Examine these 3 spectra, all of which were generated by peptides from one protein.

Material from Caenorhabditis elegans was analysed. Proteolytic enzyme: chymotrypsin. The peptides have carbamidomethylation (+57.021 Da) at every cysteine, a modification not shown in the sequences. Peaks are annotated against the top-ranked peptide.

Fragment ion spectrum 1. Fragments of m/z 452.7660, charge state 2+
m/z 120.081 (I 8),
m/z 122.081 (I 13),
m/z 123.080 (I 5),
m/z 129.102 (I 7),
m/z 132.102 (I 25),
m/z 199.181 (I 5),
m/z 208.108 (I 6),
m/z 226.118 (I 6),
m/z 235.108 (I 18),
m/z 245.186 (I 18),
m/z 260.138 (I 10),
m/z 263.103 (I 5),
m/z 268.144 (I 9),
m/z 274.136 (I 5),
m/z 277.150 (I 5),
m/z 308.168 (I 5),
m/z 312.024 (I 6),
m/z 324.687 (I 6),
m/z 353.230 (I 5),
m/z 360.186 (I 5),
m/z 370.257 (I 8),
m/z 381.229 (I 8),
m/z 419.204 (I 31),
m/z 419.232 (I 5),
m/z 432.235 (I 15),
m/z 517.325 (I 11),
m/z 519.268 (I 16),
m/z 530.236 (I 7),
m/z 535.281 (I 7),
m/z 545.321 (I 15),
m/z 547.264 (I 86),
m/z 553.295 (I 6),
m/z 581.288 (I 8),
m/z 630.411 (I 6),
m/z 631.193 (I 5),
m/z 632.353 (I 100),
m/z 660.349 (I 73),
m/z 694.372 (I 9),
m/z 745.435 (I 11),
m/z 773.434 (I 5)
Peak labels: y1 132.102, y2 245.186, b2 263.103, b3 419.204, b4 547.264, b4^2 274.136, b5 660.349, b6 773.434, b4-NH3 530.236, a2 235.108, a4 519.268, a5 632.353, a6 745.435, internal FRQ 432.235, internal FRQI 545.321, F immonium 120.081
Top hit: DFRQIIL (prob. 99%)

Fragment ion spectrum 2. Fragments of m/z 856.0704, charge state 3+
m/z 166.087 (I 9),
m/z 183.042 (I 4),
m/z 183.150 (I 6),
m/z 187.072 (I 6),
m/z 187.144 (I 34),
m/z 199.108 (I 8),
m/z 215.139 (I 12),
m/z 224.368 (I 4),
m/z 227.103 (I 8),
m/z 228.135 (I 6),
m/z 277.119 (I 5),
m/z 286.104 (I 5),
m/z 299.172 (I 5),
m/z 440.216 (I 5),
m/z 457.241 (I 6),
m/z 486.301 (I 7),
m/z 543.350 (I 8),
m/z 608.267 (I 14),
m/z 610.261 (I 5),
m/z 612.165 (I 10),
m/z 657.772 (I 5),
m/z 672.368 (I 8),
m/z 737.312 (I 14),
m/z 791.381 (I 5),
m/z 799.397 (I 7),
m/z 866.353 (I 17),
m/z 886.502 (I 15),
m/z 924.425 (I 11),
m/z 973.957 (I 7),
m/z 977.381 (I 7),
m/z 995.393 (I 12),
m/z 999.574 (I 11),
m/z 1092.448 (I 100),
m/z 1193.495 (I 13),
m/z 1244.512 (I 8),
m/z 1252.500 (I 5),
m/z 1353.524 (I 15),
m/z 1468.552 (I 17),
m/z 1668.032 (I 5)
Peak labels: y4 608.267, y5 737.312, y6 866.353, y7 995.393, y8 1092.448, y9 1193.495, y10 1353.524, y11 1468.552, b2 215.139, b5 543.350, b9 886.502, y7-H2O 977.381, a2 187.144, internal TP 199.108, internal PE 227.103, internal NL 228.135, internal ANL 299.172
Top hit: TISKIGTANLVDCTPEEECCIR (prob. 99%)

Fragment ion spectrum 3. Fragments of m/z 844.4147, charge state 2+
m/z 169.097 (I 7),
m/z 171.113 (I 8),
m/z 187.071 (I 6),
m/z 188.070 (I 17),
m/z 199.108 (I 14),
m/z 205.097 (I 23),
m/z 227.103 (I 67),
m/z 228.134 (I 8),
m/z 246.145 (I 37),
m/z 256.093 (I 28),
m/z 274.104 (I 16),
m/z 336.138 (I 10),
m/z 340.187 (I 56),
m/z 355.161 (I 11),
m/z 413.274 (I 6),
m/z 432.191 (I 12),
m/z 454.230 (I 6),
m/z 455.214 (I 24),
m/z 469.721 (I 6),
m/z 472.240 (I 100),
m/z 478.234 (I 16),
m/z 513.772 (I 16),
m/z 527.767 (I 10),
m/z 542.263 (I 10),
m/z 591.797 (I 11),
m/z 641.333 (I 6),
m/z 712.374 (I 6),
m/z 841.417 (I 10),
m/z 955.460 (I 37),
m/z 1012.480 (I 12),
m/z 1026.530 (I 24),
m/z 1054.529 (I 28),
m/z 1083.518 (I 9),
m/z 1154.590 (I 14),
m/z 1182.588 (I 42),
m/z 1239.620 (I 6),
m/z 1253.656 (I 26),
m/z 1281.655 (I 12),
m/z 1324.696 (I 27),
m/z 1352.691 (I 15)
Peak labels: y1 205.097, y2 336.138, b2 171.113, b3 228.134, b7 712.374, b8 841.417, b9 955.460, b9^2 478.234, b10 1054.529, b10^2 527.767, b11 1182.588, b11^2 591.797, b12 1281.655, b12^2 641.333, b13 1352.691, b9-NH3^2 469.721, a10 1026.530, a11 1154.590, a12 1253.656, a13 1324.696
Top hit: VAGNVRDENVQVAMW (prob. 99%)

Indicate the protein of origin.
Ribosomal RNA-processing protein 42 (exos-7, G5EDS8).

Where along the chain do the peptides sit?
DFRQIIL (30-36), VAGNVRDENVQVAMW (190-204), TISKIGTANLVDCTPEEECCIR (216-237).

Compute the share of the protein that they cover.
Covered residues: 44/312 (14%).